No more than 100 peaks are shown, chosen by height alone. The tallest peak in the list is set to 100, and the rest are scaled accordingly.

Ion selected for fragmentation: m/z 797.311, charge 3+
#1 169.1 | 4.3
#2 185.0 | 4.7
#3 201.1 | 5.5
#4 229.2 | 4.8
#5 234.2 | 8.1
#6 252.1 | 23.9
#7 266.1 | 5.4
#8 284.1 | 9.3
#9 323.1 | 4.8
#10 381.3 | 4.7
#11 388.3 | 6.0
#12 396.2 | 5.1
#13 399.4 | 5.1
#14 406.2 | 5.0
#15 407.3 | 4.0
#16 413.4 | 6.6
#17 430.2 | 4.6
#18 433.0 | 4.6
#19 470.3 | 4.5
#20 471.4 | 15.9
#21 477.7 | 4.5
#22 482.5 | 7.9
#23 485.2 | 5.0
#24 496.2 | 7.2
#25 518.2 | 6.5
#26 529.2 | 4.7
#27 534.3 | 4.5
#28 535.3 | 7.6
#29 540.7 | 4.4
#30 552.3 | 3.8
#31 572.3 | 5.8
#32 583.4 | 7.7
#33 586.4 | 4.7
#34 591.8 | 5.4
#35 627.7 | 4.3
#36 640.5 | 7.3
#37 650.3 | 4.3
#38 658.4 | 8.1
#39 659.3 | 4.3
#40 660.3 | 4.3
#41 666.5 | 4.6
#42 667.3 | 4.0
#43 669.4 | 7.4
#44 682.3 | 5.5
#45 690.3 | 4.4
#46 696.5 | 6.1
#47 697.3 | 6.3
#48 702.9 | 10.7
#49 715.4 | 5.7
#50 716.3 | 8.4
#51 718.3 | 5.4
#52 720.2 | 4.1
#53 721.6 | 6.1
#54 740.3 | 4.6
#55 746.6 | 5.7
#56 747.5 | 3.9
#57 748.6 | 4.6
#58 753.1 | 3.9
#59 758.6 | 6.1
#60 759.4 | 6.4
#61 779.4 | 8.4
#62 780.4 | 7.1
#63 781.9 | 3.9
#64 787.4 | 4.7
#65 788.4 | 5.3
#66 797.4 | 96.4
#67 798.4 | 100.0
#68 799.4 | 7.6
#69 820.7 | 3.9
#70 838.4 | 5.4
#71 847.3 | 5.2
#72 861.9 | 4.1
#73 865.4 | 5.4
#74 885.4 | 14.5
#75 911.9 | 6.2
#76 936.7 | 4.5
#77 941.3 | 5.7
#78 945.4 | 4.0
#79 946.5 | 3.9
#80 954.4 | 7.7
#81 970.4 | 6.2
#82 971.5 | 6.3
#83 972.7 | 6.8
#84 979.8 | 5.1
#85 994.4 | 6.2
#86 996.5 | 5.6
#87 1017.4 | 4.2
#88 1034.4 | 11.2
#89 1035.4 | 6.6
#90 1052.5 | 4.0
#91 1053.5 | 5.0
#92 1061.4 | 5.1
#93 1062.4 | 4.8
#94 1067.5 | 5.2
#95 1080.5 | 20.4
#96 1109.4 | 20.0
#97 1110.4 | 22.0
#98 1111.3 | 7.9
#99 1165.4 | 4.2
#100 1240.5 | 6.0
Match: EGPGEEHFEDMAS[Phospho]DEDM[Oxidation]K[Label:13C(6)15N(2)]PK[Label:13C(6)15N(2)]
Assignment confidence: high, 99%
Theoretical neutral mass: 2388.9098 Da | Species: Homo sapiens | Precursor neutral mass: 2388.911 Da | Order taken from the database: E1-P3, G4-E5, E6-A12, S13-D14, P19-K20
Assigned peaks: 169.1 (b2-H2O), 234.2 (y2-H2O), 252.1 (y2), 266.1 (b3-H2O), 284.1 (b3), 323.1 (b4-H2O), 388.3 (y3), 470.3 (b5), 482.5 (y8-H3PO4²⁺), 535.3 (y4), 583.4 (y10-H3PO4²⁺), 650.3 (y5), 702.9 (y18-H3PO4³⁺ or y17³⁺), 718.3 (b7-H2O), 779.4 (y6), 994.4 (b9-H2O), 1034.4 (y9-H3PO4), 1035.4 (y9-H3PO4+i), 1061.4 (y8), 1109.4 (b19-H2O²⁺ or b10-H2O)

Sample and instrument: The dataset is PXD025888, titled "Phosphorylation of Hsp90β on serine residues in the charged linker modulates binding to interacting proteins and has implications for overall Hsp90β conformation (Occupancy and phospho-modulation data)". Sample species: Homo sapiens. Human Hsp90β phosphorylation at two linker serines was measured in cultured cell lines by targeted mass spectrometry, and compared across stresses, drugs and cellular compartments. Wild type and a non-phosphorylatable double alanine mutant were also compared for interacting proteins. MS instrument: Orbitrap Fusion. MS2 resolution: low (0.5 m/z tolerance).